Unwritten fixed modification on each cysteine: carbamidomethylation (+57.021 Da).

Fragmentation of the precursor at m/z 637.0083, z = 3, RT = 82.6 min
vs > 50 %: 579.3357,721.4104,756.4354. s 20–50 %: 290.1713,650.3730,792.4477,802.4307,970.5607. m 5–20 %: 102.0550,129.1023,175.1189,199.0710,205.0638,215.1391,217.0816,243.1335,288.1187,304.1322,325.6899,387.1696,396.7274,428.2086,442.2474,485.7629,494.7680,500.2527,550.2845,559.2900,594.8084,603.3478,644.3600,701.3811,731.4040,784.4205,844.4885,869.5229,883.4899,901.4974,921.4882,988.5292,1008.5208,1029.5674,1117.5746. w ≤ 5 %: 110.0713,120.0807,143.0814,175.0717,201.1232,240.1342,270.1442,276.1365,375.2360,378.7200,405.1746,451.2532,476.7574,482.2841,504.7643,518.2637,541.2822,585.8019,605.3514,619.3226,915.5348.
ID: SSLKDLGTVSEAAAPAHVR [0.99]
Elemental formula: C81H137N25O28 | Calculated mass: 1908.0065 Da | Share of listed intensity explained: 68% | Protein match: Small ribosomal subunit protein uS9 (rpsI, Q1MIP3) | Protein positions: 5-23 | Organism: Rhizobium johnstonii | Residues whose order the peaks leave open: L3-L6, A16-V18
Matched peaks:
mz,ion
175.12,y1
482.28,y4
579.34,y5
290.17,y5^2+
650.37,y6
325.69,y6^2+
721.41,y7
792.45,y8
396.73,y8^2+
921.49,y9
1008.52,y10
504.76,y10^2+
175.07,b2
644.36,b6
701.38,b7
802.43,b8
901.50,b9
451.25,b9^2+
988.53,b10
494.77,b10^2+
1117.57,b11
559.29,b11^2+
594.81,b12^2+
270.14,b3-H2O
784.42,b8-H2O
883.49,b9-H2O
442.25,b9-H2O^2+
485.76,b10-H2O^2+
550.28,b11-H2O^2+
585.80,b12-H2O^2+
143.08,int(AA)
199.07,int(SE-H2O)
201.12,int(SL)
217.08,int(SE)
240.13,int(AAP)
288.12,int(SEA)
102.06,imm. E
110.07,imm. H

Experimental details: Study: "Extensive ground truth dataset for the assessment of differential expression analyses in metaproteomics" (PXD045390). Protease: trypsin. Data were collected with HCD fragmentation on Orbitrap Exploris 480.